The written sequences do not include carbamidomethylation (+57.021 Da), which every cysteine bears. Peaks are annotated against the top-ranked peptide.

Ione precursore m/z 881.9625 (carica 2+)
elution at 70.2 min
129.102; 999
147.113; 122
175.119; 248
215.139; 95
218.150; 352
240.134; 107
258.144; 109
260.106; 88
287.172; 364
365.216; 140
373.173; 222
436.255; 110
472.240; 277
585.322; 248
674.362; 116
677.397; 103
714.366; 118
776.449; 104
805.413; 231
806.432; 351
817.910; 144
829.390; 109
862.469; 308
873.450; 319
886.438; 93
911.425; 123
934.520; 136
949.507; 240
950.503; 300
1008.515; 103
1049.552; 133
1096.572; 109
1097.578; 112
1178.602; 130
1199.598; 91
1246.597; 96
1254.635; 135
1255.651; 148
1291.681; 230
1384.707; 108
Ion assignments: 147.113 -> y1 +K, 218.150 -> y2 +A, 365.216 -> y3 +F, 436.255 -> y4 +A, 677.397 -> y6 +LQ, 806.432 -> y7 +E, 934.520 -> y8 +K, 1049.552 -> y9 +D, 1178.602 -> y10 +E, 1291.681 -> y11 +L, 817.910 -> y14++ +EDV, 258.144 -> b2 +KE, 373.173 -> b3 +D, 472.240 -> b4 +V, 585.322 -> b5 +L, 714.366 -> b6 +E, 829.390 -> b7 +D, 1199.598 -> b10 +KEL, 129.102 -> y1-H2O, 240.134 -> b2-H2O, 873.450 -> prec-NH3++
Candidate: KEDVLEDKELQAFAK (high, 99%)
Calculated monoisotopic mass: 1761.9149 Da; Mass error: -2.5 ppm; Share of listed intensity explained: 59%; Cleavages seen: 14 of 14; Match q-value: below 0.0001

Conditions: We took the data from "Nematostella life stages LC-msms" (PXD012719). Organism(s): Nematostella vectensis. Digestion: trypsin. For these measurements the instrument was Q Exactive and fragmentation was done by HCD.